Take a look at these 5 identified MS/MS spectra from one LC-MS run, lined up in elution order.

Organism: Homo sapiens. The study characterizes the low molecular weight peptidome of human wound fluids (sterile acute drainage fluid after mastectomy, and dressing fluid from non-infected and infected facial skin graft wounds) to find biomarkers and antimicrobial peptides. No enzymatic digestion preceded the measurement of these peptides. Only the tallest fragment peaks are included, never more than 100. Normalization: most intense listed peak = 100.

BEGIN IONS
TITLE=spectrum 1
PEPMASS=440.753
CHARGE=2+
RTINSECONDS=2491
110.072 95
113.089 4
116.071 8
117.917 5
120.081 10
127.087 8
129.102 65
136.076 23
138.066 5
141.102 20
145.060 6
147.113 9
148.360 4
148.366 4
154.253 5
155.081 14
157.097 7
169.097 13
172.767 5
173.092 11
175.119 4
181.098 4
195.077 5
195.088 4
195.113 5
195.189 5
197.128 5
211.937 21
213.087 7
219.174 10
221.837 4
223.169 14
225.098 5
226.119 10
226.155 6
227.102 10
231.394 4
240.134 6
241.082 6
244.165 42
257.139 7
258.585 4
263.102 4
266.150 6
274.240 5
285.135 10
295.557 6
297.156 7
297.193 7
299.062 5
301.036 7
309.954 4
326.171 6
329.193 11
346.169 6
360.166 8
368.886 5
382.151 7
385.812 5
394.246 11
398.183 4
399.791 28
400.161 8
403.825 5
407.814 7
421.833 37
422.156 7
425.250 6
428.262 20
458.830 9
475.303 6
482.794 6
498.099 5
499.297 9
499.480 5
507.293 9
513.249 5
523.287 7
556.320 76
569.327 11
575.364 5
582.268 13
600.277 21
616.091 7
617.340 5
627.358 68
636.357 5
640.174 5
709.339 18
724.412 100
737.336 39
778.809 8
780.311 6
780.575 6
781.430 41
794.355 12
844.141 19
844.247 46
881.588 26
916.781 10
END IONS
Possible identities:
  VGPAGAVGPR 99%
Bonds covered: 8 of 9
Protein match: Collagen alpha-2(I) chain (COL1A2, P08123)
Neutral mass: 879.491 Da
Identified fragments: 129.102 -> a2 | 157.097 -> b2 | 175.119 -> y1 | 226.119 -> int. GPA | 226.155 -> a3 | 297.156 -> int. PAGA | 329.193 -> y3 | 428.262 -> y4 | 499.297 -> y5 | 556.320 -> y6 | 627.358 -> y7 | 724.412 -> y8 | 781.430 -> y9

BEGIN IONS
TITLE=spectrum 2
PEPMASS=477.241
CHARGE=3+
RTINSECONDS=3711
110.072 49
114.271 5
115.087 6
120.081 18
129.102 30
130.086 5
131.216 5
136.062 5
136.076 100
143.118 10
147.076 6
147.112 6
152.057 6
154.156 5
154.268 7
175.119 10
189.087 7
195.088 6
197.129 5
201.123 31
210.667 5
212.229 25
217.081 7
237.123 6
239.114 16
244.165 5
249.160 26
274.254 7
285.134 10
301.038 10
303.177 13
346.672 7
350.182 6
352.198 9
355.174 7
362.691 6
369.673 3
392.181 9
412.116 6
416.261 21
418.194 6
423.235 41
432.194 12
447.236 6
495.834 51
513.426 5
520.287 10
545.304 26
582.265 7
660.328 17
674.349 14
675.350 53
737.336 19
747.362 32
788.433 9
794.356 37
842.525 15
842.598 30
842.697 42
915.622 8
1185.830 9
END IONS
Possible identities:
  THLAPYSDELRQ 99%
Bonds covered: 10 of 11
Protein match: Apolipoprotein A-I (APOA1, P02647)
Neutral mass: 1428.701 Da
Identified fragments: 110.072 -> imm H | 136.076 -> imm Y | 147.076 -> y1 | 239.114 -> b2 | 303.177 -> y2 | 352.198 -> b3 | 416.261 -> y3 | 423.235 -> b4 | 520.287 -> b5 | 545.304 -> y4 | 660.328 -> y5 | 747.362 -> y6

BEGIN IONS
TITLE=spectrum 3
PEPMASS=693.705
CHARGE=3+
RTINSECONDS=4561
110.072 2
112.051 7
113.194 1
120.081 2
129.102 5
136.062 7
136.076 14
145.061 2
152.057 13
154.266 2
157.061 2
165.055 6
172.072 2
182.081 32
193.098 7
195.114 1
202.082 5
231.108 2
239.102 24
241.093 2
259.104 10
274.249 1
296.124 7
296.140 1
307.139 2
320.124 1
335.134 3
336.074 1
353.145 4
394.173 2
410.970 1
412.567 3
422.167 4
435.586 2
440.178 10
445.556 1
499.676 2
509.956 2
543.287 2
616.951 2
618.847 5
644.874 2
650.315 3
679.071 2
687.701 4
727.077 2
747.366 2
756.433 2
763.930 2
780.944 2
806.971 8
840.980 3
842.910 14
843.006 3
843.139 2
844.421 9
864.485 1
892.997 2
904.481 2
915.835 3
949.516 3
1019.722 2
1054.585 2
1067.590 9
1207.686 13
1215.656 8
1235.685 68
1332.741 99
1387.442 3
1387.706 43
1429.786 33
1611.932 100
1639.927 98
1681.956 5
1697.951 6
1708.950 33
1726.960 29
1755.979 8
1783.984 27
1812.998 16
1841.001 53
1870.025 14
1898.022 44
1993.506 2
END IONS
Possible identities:
  KREEAPSLRPAPPPISGGGY 99%
Bonds covered: 11 of 19
Protein match: Fibrinogen beta chain (FGB, P02675)
Neutral mass: 2078.093 Da
Identified fragments: 136.076 -> imm Y | 145.061 -> int. SG | 172.072 -> int. GGG | 182.081 -> y1 | 195.114 -> int. PP | 202.082 -> int. SGG | 239.102 -> y2 | 259.104 -> int. SGGG | 296.124 -> y3 | 335.134 -> y4-H2O | 353.145 -> y4 | 422.167 -> y5-H2O | 440.178 -> y5 | 543.287 -> b4 | 650.315 -> y7 | 687.701 -> prec-H2O^3 | 747.366 -> y8 | 763.930 -> b14^2 | 844.421 -> y9 | 949.516 -> b19^2 | 1067.590 -> b9 | 1207.686 -> a11 | 1235.685 -> b11 | 1332.741 -> b12 | 1429.786 -> b13 | 1611.932 -> a15 | 1639.927 -> b15 | 1708.950 -> b16-H2O | 1726.960 -> b16 | 1755.979 -> a17 | 1783.984 -> b17 | 1812.998 -> a18 | 1841.001 -> b18 | 1870.025 -> a19 | 1898.022 -> b19

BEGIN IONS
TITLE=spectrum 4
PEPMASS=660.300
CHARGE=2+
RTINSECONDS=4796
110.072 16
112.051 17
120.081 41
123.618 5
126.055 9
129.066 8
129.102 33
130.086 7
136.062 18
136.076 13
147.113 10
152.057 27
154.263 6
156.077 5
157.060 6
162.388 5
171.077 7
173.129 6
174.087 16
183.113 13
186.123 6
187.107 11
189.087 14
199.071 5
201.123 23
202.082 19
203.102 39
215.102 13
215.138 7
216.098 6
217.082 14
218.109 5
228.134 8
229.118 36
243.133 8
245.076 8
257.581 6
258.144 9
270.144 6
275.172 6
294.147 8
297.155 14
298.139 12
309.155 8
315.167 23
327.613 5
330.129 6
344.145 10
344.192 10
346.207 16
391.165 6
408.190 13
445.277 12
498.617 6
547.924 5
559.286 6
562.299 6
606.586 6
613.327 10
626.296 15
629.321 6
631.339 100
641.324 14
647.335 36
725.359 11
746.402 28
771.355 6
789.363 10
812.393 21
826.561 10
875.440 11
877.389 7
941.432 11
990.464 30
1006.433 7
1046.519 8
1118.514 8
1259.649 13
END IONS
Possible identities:
  NSLESYAFNM(+15.99)K 98%
Bonds covered: 7 of 10
Protein match: Heat shock cognate 71 kDa protein (HSPA8, P11142)
Neutral mass: 1318.585 Da
Identified fragments: 120.081 -> imm F | 129.102 -> y1-H2O | 130.086 -> y1-NH3 | 136.076 -> imm Y | 147.113 -> y1 | 174.087 -> a2 | 202.082 -> b2 | 294.147 -> y2 | 297.155 -> b3-H2O | 298.139 -> b3-NH3 | 315.167 -> b3 | 344.192 -> y3-CH4SO | 391.165 -> y3-NH3 | 408.190 -> y3 | 562.299 -> y5-CH4SO | 626.296 -> y5 | 725.359 -> y6-CH4SO | 789.363 -> y6 | 812.393 -> y7-CH4SO | 941.432 -> y8-CH4SO | 1118.514 -> y9

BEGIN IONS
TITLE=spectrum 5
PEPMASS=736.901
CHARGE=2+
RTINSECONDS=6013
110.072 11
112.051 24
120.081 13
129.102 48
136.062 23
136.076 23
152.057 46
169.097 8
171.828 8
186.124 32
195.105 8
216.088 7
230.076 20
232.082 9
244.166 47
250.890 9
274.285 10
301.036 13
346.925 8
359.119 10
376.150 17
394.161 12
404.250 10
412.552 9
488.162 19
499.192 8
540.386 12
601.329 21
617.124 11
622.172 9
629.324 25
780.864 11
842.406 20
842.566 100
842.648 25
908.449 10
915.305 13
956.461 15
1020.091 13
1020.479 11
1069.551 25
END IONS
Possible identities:
  NDEELNKLLGKVT 85%
  none of these 15%
Bonds covered: 5 of 12
Neutral mass: 1471.787 Da
Identified fragments: 230.076 -> b2 | 359.119 -> b3 | 404.250 -> y4 | 488.162 -> b4 | 956.461 -> b8 | 1069.551 -> b9